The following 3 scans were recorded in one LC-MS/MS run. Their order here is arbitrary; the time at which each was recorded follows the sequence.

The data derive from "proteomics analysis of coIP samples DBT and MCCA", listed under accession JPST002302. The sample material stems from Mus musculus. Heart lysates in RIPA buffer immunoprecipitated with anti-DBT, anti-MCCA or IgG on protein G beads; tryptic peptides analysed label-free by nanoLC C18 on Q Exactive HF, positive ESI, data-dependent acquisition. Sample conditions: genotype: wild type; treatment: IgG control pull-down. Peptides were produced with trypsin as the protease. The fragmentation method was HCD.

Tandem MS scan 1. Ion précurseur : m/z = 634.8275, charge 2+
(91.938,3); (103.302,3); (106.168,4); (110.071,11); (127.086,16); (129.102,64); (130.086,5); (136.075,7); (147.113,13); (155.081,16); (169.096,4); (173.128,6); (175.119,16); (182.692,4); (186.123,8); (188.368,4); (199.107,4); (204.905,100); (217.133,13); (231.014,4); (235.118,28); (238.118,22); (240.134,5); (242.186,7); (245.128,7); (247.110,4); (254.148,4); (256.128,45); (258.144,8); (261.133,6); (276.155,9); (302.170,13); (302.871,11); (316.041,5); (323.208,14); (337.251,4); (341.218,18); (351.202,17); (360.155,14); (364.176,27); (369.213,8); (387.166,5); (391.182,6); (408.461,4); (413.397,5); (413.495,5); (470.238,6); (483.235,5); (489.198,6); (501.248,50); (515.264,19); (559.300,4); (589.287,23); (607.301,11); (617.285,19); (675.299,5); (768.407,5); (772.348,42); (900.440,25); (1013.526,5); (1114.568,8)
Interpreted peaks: 147.113 -> y1; 501.248 -> y4; 675.299 -> y5; 772.348 -> y6; 900.440 -> y7; 1013.526 -> y8; 1114.568 -> y9; 155.081 -> b2; 256.128 -> b3; 369.213 -> b4; 768.407 -> b7; 129.102 -> y1-H2O; 130.086 -> y1-NH3; 387.166 -> y3-NH3; 483.235 -> y4-H2O; 238.118 -> b3-H2O; 351.202 -> b4-H2O; 127.086 -> a2; 341.218 -> a4
Peptide call: GPTIKPC(pam)PPC(cam)K (confidence 90%)
RT: 9.3 min

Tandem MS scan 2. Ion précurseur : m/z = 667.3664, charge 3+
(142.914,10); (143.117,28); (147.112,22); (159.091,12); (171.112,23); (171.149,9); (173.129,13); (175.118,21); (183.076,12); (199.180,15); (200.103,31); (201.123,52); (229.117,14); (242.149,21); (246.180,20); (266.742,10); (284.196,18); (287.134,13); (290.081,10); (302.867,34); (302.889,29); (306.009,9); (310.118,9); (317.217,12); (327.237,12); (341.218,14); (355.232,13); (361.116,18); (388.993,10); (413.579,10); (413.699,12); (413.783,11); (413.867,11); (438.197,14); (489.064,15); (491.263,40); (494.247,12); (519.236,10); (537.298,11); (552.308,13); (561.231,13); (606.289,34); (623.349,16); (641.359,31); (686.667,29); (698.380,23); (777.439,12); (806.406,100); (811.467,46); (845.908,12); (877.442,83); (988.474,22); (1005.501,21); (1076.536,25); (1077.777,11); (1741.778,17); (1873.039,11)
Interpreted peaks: 147.112 -> y1; 246.180 -> y2; 317.217 -> y3; 491.263 -> y4; 606.289 -> y5; 806.406 -> y7; 877.442 -> y8; 1005.501 -> y9; 1076.536 -> y10; 171.112 -> b2; 284.196 -> b3; 355.232 -> b4; 641.359 -> b7; 811.467 -> b9; 988.474 -> y9-NH3; 494.247 -> y9-H2O(2+); 552.308 -> b6-H2O; 623.349 -> b7-H2O; 143.117 -> a2; 327.237 -> a4; 173.129 -> internal-SL-CO; 200.103 -> internal-QA; 201.123 -> internal-SL; 229.117 -> internal-LD; 242.149 -> internal-GIA; 287.134 -> internal-ASQ; 290.081 -> internal-DC(pam); 361.116 -> internal-DC(pam)A
Peptide call: IGIASQALGIAQASLDC(pam)AVK (confidence 90%)
RT: 36.2 min

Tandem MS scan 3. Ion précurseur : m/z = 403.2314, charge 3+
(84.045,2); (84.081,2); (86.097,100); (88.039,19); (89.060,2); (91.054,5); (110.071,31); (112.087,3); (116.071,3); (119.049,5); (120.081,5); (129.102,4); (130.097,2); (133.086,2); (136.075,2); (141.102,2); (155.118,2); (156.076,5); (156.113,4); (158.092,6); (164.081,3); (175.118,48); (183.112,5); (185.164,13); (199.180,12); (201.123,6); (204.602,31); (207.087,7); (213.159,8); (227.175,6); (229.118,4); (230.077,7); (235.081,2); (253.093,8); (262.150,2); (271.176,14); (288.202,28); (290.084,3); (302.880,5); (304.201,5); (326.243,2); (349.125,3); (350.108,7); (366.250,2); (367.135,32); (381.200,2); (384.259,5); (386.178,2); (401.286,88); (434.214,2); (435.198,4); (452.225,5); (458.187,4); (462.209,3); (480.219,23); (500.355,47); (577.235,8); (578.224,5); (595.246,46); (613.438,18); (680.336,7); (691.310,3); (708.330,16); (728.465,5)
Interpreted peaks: 175.118 -> y1; 288.202 -> y2; 401.286 -> y3; 500.355 -> y4; 613.438 -> y5; 728.465 -> y6; 253.093 -> b2; 367.135 -> b3; 480.219 -> b4; 595.246 -> b5; 708.330 -> b6; 158.092 -> y1-NH3; 271.176 -> y2-NH3; 384.259 -> y3-NH3; 235.081 -> b2-H2O; 349.125 -> b3-H2O; 350.108 -> b3-NH3; 462.209 -> b4-H2O; 577.235 -> b5-H2O; 578.224 -> b5-NH3; 691.310 -> b6-NH3; 452.225 -> a4; 680.336 -> a6; 185.164 -> internal-LV-CO; 199.180 -> internal-II-CO; 201.123 -> internal-LD-CO; 213.159 -> internal-LV; 227.175 -> internal-II; 229.118 -> internal-LD; 230.077 -> internal-N(deam)N; 326.243 -> internal-LVI; 458.187 -> internal-N(deam)NLD; 86.097 -> imm(L/I); 88.039 -> imm(D); 110.071 -> imm(H); 112.087 -> imm(R-NH3)
Peptide call: HN(deam)NLDLVIIR (confidence 95%)
RT: 24.3 min